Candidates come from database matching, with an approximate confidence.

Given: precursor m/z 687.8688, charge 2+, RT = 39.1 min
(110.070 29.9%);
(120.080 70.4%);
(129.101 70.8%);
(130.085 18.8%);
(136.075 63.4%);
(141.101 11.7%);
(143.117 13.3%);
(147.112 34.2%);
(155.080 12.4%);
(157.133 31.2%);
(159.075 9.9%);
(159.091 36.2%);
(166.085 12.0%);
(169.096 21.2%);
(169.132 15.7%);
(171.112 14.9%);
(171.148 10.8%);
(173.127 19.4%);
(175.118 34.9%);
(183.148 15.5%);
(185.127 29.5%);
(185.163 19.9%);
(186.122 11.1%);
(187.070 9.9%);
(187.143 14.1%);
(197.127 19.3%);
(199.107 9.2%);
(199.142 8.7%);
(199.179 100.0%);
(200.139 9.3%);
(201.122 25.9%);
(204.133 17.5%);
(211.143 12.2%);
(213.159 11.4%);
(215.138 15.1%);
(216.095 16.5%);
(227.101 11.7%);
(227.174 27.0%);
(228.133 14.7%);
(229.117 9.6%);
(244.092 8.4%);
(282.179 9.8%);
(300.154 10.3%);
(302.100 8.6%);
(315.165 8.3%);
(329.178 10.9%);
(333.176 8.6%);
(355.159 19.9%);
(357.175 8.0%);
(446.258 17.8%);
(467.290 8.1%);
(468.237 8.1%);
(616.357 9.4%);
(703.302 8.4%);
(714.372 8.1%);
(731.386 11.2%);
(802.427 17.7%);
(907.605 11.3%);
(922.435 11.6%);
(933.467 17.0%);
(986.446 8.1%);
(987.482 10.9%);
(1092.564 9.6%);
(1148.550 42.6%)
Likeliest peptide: LIAGAM(ox)ADAVLEGK
ID confidence: 0.99
Mods: oxidation on M6
Calculated monoisotopic mass: 1373.7225 Da
Mass error: +0.4 ppm
Intensity explained: 34%
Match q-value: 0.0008
Measured neutral mass: 1373.723 Da
Residues whose order the peaks leave open: A3-M6, A9-V10
Labelled peaks: a2 199.179, y1-18 129.101, y12 1148.550, y1 147.112, b2 227.174, y1-17 130.085, y4 446.258, y8 802.427, y2 204.133, y7 731.386, y2-18 186.122, LEG internal 300.154, y6 616.357, y3 333.176, y3-18 315.165, y7-17 714.372, ADAV internal 357.175

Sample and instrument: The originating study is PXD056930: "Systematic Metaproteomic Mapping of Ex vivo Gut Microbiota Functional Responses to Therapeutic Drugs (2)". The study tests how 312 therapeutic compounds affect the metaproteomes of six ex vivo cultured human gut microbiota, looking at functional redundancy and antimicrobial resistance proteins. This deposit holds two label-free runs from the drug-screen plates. Cleavage enzyme: trypsin. Spectra were recorded on Orbitrap Exploris 480 using HCD fragmentation.